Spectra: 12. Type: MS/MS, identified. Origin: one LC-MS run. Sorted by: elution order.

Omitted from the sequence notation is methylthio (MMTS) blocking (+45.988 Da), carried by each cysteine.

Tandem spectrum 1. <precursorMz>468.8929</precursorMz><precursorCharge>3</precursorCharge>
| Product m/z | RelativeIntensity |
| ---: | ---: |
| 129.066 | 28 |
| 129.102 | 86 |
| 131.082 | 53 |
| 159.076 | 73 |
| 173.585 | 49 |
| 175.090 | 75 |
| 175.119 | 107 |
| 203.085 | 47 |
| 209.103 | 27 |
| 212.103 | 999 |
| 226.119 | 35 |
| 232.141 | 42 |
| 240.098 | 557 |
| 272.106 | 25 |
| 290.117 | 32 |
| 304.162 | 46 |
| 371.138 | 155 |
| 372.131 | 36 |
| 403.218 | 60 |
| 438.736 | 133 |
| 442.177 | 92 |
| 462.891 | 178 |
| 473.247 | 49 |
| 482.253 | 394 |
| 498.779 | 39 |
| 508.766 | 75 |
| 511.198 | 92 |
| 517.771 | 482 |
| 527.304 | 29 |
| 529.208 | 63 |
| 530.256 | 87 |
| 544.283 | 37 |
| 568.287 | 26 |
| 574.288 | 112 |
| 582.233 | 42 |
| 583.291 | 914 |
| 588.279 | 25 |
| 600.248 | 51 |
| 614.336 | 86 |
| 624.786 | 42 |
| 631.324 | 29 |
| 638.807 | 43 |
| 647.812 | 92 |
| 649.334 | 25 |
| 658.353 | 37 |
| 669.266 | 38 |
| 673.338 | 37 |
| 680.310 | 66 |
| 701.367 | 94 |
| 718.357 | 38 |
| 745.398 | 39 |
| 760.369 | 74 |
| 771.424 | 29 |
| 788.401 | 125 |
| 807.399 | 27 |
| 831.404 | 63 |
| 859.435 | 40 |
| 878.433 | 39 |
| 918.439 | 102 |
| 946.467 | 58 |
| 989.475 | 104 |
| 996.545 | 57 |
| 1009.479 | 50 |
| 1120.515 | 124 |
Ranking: {"RQSTASSM[Oxidation]LDHR": "90%"}
What each peak is:
ion	m/z
y1	175.12
prec-H2O^3	462.89
b4	473.25
b5	544.28
y11^2	624.79
b6	631.32
b7	718.36
y10	1120.52

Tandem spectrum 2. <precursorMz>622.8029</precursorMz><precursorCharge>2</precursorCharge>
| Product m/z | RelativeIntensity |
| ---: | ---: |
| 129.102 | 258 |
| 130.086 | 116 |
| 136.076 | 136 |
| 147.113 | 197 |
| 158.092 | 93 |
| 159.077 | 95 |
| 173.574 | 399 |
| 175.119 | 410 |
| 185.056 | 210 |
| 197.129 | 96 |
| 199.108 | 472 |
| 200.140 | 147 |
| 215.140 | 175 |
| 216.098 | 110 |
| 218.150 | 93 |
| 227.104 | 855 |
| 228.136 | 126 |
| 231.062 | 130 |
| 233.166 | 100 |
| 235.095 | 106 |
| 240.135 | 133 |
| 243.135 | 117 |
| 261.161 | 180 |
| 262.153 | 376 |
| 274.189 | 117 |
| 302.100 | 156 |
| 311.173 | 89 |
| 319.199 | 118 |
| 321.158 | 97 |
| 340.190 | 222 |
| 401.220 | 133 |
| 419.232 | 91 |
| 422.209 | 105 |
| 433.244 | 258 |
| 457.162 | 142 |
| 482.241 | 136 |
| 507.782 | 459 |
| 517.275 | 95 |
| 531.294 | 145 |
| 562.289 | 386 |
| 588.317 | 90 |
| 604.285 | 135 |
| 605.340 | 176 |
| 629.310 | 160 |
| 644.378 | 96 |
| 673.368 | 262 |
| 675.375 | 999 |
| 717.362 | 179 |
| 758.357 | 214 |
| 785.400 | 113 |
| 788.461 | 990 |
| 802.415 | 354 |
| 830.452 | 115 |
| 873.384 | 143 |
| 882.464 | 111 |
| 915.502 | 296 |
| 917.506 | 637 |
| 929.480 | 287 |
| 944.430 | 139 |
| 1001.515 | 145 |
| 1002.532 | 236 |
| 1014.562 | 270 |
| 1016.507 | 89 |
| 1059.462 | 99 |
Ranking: {"DDPEILENTAK": "99%"}
What each peak is:
ion	m/z
y1-H2O	129.10
y1-NH3	130.09
y1	147.11
y2-H2O	200.14
y2	218.15
b2	231.06
y3	319.20
internal PEI	340.19
y4	433.24
b4	457.16
y9^2	507.78
y5	562.29
y6	675.38
y7	788.46
y8	917.51
y9	1014.56
Probable co-eluting peptide: ADDADEFGYSR/2 at m/z 623.25, with y1 175.12, y2 262.15, b3 302.10, y4 482.24, y5 629.31, y6 758.36, y7 873.38

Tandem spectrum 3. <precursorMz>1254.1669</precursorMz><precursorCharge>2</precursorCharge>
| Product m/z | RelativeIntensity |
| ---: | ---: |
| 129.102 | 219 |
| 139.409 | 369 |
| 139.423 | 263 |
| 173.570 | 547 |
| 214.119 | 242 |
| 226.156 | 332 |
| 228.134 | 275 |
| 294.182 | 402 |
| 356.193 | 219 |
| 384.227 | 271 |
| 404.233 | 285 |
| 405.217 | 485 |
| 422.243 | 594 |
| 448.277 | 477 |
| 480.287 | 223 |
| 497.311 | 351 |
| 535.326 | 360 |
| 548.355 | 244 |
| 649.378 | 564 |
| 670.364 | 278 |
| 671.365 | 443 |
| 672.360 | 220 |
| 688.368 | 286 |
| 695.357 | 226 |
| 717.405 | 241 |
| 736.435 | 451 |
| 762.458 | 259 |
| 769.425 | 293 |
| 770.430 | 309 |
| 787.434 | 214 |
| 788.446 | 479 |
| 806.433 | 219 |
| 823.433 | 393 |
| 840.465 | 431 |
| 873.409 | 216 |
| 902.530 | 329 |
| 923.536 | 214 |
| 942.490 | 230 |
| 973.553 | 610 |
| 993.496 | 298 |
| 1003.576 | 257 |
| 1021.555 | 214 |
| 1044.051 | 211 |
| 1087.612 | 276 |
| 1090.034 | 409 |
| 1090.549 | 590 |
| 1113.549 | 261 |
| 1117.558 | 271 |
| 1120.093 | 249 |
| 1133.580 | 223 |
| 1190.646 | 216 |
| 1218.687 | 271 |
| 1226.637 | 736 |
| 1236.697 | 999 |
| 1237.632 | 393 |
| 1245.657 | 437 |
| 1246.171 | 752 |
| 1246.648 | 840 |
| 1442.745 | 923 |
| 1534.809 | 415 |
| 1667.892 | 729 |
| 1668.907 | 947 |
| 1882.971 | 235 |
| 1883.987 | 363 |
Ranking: {"GLVNLQSGAPKPEENPNLNIQFK": "99%"}
What each peak is:
ion	m/z
y1-H2O	129.10
y2	294.18
internal NLQ	356.19
b4	384.23
y3-H2O	404.23
y3-NH3	405.22
y3	422.24
b5-NH3	480.29
b5	497.31
y4	535.33
y5	649.38
y6	762.46
b8	769.43
b9-NH3	823.43
b9	840.47
y8	973.55
y9	1087.61
prec-NH3^2	1245.66
y12	1442.75
b15	1534.81
y14	1667.89
y14 13C	1668.91
y17	1882.97
y17 13C	1883.99

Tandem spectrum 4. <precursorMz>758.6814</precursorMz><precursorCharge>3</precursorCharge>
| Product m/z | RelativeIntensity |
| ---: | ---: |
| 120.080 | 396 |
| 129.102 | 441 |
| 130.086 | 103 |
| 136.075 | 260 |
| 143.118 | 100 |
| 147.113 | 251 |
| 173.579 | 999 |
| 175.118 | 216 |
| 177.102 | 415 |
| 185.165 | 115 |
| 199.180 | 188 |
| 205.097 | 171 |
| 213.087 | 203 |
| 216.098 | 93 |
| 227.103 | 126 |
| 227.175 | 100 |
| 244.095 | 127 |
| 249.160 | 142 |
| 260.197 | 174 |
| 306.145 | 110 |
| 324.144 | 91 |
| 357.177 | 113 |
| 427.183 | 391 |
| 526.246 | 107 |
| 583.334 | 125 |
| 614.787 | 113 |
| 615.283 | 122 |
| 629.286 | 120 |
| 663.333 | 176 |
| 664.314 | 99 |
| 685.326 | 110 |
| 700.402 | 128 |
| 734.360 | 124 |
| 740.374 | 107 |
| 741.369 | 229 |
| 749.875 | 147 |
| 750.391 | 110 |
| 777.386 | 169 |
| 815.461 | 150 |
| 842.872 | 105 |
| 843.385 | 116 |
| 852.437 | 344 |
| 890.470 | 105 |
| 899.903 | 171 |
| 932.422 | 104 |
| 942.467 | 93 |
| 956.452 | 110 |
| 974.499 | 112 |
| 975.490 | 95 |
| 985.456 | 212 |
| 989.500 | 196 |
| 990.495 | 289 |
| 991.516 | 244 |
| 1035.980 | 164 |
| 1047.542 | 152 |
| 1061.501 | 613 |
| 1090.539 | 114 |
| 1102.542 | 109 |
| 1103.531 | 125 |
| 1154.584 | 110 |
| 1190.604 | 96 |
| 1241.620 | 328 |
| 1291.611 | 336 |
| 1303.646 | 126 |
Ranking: {"GFTGIDSDYEKPETPECVLK": "90%"}
What each peak is:
ion	m/z
imm. F	120.08
y1-H2O	129.10
y1-NH3	130.09
imm. Y	136.08
y1	147.11
a2	177.10
b2	205.10
y2	260.20
b3	306.15
y6	734.36
y12^2	741.37
y15^2	899.90
y16^2	956.45
y9	1061.50

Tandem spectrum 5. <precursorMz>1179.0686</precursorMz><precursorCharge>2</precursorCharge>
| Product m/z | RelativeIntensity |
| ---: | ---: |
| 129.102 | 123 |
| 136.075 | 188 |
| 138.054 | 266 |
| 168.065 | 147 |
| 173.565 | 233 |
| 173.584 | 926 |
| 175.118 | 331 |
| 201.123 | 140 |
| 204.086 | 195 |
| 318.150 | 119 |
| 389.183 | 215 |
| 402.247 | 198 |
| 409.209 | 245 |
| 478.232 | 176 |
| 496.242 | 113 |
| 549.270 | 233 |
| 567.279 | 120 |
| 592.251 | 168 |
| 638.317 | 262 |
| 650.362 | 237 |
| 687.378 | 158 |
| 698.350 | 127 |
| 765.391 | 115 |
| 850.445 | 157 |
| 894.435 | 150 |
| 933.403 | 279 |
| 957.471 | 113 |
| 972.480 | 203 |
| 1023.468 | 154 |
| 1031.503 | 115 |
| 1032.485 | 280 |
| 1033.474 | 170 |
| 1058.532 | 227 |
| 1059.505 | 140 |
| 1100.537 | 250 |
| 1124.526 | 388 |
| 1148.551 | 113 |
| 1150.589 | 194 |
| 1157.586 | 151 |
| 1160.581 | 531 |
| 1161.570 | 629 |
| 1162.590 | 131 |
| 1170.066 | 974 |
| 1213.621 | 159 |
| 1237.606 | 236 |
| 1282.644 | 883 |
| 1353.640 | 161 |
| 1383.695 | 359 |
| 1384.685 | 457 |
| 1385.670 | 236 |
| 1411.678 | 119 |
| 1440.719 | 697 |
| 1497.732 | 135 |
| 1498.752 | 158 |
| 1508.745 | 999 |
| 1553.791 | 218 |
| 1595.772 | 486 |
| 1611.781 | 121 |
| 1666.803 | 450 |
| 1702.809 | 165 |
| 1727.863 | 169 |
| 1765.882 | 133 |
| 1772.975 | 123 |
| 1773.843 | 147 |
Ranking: {"QPSLSAACLGPEVTTQYGGLYR": "90%"}
What each peak is:
ion	m/z
imm. Y	136.08
y1	175.12
b4-NH3	409.21
b5-NH3	496.24
b6-NH3	567.28
b7-NH3	638.32
y8	957.47
y9	1058.53
y10	1157.59
prec-H2O^2	1170.07
y12	1383.70
y13	1440.72
y14	1553.79
b16-H2O	1611.78
y15	1702.81
y16	1773.84

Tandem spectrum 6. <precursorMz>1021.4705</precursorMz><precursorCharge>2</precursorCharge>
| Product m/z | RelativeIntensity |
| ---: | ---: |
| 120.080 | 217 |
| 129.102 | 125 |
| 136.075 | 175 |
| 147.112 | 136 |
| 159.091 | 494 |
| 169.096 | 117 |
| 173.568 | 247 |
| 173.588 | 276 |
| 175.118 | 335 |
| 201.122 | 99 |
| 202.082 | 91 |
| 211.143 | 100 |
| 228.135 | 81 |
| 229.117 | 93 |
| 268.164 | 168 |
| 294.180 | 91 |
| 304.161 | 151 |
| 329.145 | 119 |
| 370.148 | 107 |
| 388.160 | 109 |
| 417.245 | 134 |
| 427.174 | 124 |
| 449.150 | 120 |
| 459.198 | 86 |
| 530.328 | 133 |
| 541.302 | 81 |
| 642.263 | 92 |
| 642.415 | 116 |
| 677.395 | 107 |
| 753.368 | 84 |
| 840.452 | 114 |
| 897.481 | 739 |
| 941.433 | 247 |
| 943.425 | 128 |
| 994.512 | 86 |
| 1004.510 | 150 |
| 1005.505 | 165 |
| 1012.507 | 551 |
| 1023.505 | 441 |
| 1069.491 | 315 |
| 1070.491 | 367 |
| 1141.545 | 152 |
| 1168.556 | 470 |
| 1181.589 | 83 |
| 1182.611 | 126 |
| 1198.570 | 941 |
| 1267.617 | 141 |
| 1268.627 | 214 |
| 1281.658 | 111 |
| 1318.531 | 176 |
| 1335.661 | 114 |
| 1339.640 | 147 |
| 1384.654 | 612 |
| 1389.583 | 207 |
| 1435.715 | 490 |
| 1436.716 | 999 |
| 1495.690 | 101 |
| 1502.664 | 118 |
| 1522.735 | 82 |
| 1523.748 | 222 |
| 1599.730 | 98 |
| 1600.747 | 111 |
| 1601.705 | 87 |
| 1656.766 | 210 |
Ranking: {"ACLDASPAVVQGMAYAAAMR": "90%"}
What each peak is:
ion	m/z
imm. Y	136.08
y1	175.12
b4	449.15
y7	753.37
y9	941.43
y10	1069.49
y10 13C	1070.49
y11	1168.56
y12	1267.62
y12 13C	1268.63
y14	1435.72
y15	1522.74

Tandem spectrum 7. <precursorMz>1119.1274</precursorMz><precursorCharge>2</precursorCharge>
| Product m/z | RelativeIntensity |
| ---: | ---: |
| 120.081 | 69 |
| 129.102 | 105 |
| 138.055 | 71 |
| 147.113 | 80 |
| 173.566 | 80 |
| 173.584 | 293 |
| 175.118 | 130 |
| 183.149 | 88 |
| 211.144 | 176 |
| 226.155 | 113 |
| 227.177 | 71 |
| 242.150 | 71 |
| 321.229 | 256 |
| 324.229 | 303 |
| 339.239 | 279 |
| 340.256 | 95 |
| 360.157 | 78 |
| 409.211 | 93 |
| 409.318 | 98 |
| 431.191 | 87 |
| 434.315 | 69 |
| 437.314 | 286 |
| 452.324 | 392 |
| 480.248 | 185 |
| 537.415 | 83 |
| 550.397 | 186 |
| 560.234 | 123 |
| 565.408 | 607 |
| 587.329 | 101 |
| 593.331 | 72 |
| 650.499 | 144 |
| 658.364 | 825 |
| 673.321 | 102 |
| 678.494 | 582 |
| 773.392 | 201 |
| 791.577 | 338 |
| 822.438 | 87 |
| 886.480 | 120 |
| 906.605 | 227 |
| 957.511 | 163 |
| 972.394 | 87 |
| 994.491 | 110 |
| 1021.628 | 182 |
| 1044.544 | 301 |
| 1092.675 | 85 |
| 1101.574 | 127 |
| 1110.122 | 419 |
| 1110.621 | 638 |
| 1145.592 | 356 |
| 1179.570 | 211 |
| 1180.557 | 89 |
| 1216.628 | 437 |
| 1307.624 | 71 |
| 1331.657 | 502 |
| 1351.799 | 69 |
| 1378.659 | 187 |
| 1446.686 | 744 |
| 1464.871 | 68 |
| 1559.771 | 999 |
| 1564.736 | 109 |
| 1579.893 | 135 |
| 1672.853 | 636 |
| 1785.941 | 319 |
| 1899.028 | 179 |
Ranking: {"KPLLLILDDATSALDAGNQLR": "99%"}
What each peak is:
ion	m/z
y1	175.12
b2	226.16
internal LL	227.18
internal QL	242.15
b3-H2O	321.23
internal PLL	324.23
b3	339.24
b4-H2O	434.32
internal PLLL	437.31
b4	452.32
a5	537.42
internal PLLLI	550.40
b5	565.41
y5	587.33
a6	650.50
y6	658.36
b6	678.49
y7	773.39
b7	791.58
y8	886.48
b8	906.61
y9	957.51
b9	1021.63
y10	1044.54
b10	1092.68
prec-H2O^2	1110.12
prec-NH3^2	1110.62
y11	1145.59
y12	1216.63
y13	1331.66
b13	1351.80
y14	1446.69
b14	1464.87
y15	1559.77
b15	1579.89
y16	1672.85
y17	1785.94
y18	1899.03
Probable co-eluting peptide: LPDFAEWAQGQGDASAIAFDK/2 at m/z 1119.03, with y1 147.11, b2 211.14, y3 409.21, y4 480.25, y5 593.33, b6 673.32, y8 822.44, y10 994.49, y12 1179.57, y13 1307.62, y14 1378.66, y15 1564.74

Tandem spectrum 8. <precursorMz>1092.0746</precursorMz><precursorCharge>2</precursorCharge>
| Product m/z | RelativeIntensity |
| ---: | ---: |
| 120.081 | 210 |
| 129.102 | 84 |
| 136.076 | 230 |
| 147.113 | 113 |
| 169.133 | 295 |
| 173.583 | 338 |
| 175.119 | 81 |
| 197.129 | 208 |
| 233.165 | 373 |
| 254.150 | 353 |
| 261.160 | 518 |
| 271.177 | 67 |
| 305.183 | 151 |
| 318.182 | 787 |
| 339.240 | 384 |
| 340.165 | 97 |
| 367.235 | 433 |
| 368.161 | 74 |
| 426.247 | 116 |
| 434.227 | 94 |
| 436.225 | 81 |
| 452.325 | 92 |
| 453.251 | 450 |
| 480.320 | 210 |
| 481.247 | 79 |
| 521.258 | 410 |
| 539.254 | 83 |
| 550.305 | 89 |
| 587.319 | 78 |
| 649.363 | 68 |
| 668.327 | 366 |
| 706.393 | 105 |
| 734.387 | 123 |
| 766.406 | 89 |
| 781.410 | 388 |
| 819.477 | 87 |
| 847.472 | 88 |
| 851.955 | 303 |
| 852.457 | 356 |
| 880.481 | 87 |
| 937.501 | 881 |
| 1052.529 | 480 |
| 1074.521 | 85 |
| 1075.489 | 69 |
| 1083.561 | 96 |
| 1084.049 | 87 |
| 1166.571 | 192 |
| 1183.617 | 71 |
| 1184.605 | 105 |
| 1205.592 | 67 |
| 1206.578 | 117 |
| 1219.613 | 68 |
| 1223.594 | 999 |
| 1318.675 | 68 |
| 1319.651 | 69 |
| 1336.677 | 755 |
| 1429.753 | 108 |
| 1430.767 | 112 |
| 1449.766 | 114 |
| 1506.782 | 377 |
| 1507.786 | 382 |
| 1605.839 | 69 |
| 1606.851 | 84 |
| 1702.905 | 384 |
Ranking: {"IFGYPVGIIGNNGVLFSESAK via the M+1 peak": "90%"}
What each peak is:
ion	m/z
imm. F	120.08
y1-H2O	129.10
imm. Y	136.08
y1	147.11
a2	233.17
internal PVG	254.15
b2	261.16
y3	305.18
b3	318.18
internal PVGI	367.24
internal FGY	368.16
y4	434.23
a4	453.25
internal PVGII	480.32
b4	481.25
y5	521.26
y6	668.33
a7	706.39
b7	734.39
y7	781.41
a8	819.48
b8	847.47
y8	880.48
y9	937.50
y12-NH3	1205.59
y13-NH3	1318.68
y14-H2O	1430.77

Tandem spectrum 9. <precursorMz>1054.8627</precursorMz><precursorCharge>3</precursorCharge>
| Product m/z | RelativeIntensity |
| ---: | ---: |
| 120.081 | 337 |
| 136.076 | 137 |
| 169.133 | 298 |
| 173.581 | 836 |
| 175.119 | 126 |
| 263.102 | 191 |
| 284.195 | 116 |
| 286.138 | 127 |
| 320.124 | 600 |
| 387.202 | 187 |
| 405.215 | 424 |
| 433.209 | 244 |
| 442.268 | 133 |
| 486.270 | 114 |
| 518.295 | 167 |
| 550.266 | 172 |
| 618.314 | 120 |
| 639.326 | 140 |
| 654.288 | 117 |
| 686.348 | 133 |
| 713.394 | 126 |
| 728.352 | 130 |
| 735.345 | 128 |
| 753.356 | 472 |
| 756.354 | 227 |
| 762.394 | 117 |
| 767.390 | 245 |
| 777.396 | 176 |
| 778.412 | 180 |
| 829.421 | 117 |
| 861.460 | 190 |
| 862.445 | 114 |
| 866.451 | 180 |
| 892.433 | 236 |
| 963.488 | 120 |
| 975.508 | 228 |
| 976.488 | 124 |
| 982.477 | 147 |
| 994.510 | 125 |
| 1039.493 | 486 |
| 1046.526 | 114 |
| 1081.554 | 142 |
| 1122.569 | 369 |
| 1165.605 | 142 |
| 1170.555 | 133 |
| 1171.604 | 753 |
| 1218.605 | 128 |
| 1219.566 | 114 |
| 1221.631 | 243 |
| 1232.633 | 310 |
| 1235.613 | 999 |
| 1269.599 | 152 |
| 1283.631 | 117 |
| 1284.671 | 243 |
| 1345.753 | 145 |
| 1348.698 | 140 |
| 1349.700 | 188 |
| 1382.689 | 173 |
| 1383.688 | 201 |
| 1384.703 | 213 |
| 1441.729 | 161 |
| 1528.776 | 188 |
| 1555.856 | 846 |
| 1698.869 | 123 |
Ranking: {"FDGILGMGYPHISVNNVLPVFDNLM[Oxidation]QQK": "90%"}
What each peak is:
ion	m/z
imm. F	120.08
imm. Y	136.08
b2	263.10
internal GIL	284.20
internal DGI	286.14
b3	320.12
a4	405.22
b4	433.21
y4-CH4SO	486.27
y4	550.27
y10^2	618.31
y6-CH4SO	713.39
y6	777.40
y14-H2O^2	829.42
y7	892.43
y8	1039.49
b11-H2O	1170.56
y10	1235.61
b12-H2O	1283.63
y11	1348.70
y11 13C	1349.70
y26-H2O^2	1441.73

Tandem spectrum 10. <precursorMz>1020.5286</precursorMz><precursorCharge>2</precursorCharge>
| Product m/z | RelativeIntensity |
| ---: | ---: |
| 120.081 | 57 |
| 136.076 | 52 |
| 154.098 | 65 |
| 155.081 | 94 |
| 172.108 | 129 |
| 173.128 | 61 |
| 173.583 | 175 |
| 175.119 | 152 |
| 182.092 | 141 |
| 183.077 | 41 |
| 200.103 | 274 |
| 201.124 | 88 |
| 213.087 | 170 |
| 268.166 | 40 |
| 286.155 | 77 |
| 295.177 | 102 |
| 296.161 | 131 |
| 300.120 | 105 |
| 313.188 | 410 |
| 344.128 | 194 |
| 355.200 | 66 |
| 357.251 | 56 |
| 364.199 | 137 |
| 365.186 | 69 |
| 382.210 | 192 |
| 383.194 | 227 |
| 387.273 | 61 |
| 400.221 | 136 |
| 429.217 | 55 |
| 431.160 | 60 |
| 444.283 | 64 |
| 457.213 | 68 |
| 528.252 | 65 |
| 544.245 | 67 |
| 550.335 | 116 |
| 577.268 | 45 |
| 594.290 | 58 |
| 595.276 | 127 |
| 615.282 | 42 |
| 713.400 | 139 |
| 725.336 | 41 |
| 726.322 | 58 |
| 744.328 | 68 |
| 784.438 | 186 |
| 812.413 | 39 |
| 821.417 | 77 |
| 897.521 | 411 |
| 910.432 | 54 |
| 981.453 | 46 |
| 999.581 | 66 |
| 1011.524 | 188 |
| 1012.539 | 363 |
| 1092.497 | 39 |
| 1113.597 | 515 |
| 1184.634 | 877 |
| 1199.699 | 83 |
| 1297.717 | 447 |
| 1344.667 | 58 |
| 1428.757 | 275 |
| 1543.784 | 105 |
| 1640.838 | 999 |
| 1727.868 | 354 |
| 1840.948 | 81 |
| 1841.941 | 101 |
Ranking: {"QALSPDMLATDLAYYLVR": "99%"}
What each peak is:
ion	m/z
imm. Y	136.08
a2	172.11
internal LS-CO	173.13
y1	175.12
b2-H2O	182.09
b2-NH3	183.08
b2	200.10
internal LS	201.12
internal PD	213.09
b3-H2O	295.18
b3-NH3	296.16
internal SPD	300.12
b3	313.19
internal PDM	344.13
b4-H2O	382.21
b4-NH3	383.19
y3	387.27
b4	400.22
internal SPDM	431.16
internal PDML	457.21
internal PDMLA	528.25
y4	550.34
b6-H2O	594.29
b6-NH3	595.28
y5	713.40
b7-H2O	725.34
y6	784.44
y14-NH3^2	812.41
y7	897.52
b9-NH3	910.43
prec-H2O^2	1011.52
y8	1012.54
y9	1113.60
y10	1184.63
y11	1297.72
y12	1428.76
y13	1543.78
y14	1640.84
y15	1727.87
y16	1840.95
y16 13C	1841.94

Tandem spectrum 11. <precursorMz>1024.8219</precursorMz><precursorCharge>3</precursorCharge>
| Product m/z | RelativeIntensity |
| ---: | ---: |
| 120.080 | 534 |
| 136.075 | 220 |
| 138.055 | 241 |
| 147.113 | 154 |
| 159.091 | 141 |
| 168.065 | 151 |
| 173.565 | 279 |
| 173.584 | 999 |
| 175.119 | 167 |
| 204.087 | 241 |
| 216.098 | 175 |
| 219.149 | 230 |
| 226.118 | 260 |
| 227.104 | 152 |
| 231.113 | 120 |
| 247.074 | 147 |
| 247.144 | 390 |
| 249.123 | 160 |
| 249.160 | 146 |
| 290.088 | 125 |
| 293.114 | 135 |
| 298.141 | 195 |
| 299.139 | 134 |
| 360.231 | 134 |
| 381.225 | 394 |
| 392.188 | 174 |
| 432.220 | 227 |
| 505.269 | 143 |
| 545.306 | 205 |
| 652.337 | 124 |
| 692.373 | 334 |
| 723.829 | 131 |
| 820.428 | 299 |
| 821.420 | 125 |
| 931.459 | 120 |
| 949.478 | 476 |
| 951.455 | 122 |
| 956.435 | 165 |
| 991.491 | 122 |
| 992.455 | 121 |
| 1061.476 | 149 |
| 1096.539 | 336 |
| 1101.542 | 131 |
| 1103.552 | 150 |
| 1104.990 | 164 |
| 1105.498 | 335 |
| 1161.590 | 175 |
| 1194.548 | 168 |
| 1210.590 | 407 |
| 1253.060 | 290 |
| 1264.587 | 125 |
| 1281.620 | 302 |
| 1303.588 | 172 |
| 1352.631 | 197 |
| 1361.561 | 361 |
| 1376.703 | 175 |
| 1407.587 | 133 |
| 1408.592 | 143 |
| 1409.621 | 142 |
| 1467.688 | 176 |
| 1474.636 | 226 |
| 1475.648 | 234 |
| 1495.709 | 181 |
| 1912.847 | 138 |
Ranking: {"VFLYEVLPEAPFFLECNSFTSPDPHK": "90%"}
What each peak is:
ion	m/z
imm. F	120.08
imm. Y	136.08
y1	147.11
a2	219.15
b2	247.14
b3	360.23
y3	381.23
b5	652.34
y16^2	956.44
y19^2	1104.99
y19^2 13C	1105.50
y12	1407.59
y12 13C	1408.59

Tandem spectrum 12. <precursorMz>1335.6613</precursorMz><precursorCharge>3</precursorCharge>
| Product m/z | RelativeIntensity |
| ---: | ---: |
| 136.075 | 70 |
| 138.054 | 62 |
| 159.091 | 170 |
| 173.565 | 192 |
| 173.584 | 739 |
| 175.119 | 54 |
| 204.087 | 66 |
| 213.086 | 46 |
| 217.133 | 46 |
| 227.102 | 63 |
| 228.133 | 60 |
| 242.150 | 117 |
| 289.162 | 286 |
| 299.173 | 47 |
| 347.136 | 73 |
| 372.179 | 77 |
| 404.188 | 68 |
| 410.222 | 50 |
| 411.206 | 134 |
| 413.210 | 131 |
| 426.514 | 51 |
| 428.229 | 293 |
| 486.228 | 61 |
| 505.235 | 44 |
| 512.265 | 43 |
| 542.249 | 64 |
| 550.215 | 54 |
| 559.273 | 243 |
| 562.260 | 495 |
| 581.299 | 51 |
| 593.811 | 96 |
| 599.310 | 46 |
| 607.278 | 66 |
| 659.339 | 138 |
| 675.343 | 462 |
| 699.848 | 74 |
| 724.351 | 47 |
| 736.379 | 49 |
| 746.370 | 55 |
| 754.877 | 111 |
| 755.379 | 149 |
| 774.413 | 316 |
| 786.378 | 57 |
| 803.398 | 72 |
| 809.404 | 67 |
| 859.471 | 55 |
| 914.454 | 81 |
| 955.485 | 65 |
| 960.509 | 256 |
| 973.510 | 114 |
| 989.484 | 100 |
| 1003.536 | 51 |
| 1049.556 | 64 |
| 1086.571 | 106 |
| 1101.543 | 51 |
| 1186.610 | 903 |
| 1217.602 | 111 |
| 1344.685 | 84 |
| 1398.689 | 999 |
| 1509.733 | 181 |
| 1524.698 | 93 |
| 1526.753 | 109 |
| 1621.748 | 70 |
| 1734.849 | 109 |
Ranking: {"QLWMPFSVLDSLNLEEIYNSVQPDPESVVLGTDGGR": "90%"}
What each peak is:
ion	m/z
imm. Y	136.08
imm. W	159.09
y1	175.12
internal PD	213.09
internal PE	227.10
internal LN	228.13
b2	242.15
y3	289.16
internal LEE	372.18
y4	404.19
b3-H2O	410.22
b3-NH3	411.21
b3	428.23
y5	505.24
b4-NH3	542.25
b4	559.27
y6	562.26
y12^2	593.81
internal PFSVLD	659.34
y7	675.34
y14^2	699.85
y15-H2O^2	754.88
y15-H2O^2 13C	755.38
y8	774.41
b6	803.40
y10	960.51
b8	989.48
y12	1186.61
b10	1217.60
y14	1398.69
y15-NH3	1509.73
y15	1526.75

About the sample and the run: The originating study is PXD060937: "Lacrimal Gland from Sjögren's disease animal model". The analysed material came from Mus musculus. Proteolysis was carried out with trypsin. These are HCD spectra acquired on Orbitrap Fusion ETD.